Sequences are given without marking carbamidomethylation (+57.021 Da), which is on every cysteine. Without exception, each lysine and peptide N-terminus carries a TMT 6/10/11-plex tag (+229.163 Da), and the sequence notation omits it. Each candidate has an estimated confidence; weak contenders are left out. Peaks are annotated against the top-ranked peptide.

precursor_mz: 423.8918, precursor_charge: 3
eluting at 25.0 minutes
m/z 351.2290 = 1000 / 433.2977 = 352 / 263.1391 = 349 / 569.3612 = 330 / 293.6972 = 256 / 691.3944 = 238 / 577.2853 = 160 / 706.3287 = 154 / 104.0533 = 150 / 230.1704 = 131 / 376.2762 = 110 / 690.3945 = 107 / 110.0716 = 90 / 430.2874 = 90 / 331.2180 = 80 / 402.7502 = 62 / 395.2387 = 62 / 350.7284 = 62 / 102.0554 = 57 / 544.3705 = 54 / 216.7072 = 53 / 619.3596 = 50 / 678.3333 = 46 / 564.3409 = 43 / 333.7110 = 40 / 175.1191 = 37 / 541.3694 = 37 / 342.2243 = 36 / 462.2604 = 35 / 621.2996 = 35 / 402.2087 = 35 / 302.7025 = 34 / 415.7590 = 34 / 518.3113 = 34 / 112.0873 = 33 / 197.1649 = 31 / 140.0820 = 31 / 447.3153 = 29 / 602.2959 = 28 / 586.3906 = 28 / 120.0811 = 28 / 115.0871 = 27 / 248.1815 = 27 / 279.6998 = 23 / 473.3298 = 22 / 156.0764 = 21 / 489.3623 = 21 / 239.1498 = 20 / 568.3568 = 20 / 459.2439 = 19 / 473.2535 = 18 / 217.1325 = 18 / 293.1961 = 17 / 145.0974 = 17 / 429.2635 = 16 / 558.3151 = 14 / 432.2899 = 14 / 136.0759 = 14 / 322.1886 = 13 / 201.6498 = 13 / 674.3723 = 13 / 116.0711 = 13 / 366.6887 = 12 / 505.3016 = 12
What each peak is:
- y1, 376.2762
- y2, 433.2977
- y3, 564.3409
- b1, 331.2180
- b2, 462.2604
- b3, 577.2853
- b4, 706.3287
- a4, 678.3333
- Imm-E, 102.0554
- Imm-M, 104.0533
- tag ion, 230.1704
Peptide matches:
1. TMDEMGK	0.99
Mods: only the fixed ones
Error: +2.0 ppm
Share of listed intensity explained: 26%
Protein: Amine oxidase [flavin-containing] A (Maoa, P21396)
Location: 130-136
Precursor neutral mass: 1268.654 Da

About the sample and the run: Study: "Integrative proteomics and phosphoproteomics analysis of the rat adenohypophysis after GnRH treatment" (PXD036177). Source organism: Rattus norvegicus. The sample: material: adenohypophysis; multiplexed conditions: negative control and GnRH (gonadorelin) treated. Proteins were proteolysed with trypsin. Precursors were fragmented using HCD; instrument: Q Exactive HF.